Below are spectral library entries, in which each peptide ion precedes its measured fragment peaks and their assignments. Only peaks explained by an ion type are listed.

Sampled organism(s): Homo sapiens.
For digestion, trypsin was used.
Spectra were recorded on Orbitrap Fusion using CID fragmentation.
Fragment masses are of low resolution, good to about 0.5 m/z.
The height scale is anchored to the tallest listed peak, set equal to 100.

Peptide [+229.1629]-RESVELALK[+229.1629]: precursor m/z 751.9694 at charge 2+
376.23|27 y1
386.19|9 b1
489.32|8 y2
560.28|10 y3
673.44|31 y4
743.25|100 parent-H2O++
830.38|18 b5
943.56|6 b6
988.59|9 y7
1014.48|10 b7
1099.55|12 y8-H2O or a8
1117.58|11 y8
1127.56|19 b8
Probability correct: 99%

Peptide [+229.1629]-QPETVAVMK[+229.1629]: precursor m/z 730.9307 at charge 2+
330.13|14 a1
358.11|48 b1
376.22|13 y1
507.26|15 y2
584.28|9 b3
677.31|18 y4
685.22|9 b4
722.09|29 parent-H2O++
784.33|10 b5
855.38|8 b6
877.48|9 y6
954.44|15 b7
1085.53|11 b8
1103.58|100 y8
1104.54|14 y8 M+1
Probability correct: 99%

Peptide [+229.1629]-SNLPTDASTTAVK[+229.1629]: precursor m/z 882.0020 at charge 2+
376.28|28 y1
431.19|27 b2
516.35|20 a3
544.26|46 b3
546.33|14 y3
748.52|13 y5
835.44|14 y6
857.36|100 b6
858.56|14 b6 M+1
873.14|30 parent-H2O++
906.48|88 y7
928.43|19 b7
1219.62|95 y10
1387.71|24 b12
Probability correct: 99%

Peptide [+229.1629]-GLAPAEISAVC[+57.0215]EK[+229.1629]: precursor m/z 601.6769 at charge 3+
376.23|23 y1
377.23|2 y1 M+1
382.72|8 y4++
418.18|3 y5++
441.32|7 b7++
461.76|4 y6++
471.24|3 b3
475.82|14 b8-H2O++
484.88|6 b8++
505.23|18 y2
506.23|4 y2 M+1
511.41|56 b9-H2O++
520.39|24 b9++
569.95|100 b10++
647.25|5 y3-H2O
649.90|23 b11++
665.27|60 y3
666.24|11 y3 M+1
714.54|12 b12++
764.33|24 y4
765.38|5 y4 M+1
768.37|7 b6
835.32|4 y5
881.40|4 b7
922.39|3 y6
968.45|3 b8
1039.54|8 b9
1040.58|3 b9 M+1
1138.62|6 b10
Probability correct: 99%

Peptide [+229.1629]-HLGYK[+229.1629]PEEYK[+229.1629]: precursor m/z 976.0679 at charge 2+
367.21|14 b1
376.20|10 y1
480.17|15 b2
537.27|10 b3
539.30|24 y2
668.34|19 y3
672.43|7 a4
700.39|15 b4
736.42|15 y8++
788.42|8 b9++
792.91|49 y9++
894.49|100 y5
895.45|10 y5 M+1
1029.64|9 a5
1057.57|73 b5
1251.76|40 y6
1283.68|22 b7
1412.78|45 b8
1414.76|12 y7
1471.81|63 y8
1472.80|9 y8 M+1
1575.79|18 b9
1584.87|37 y9
Probability correct: 99%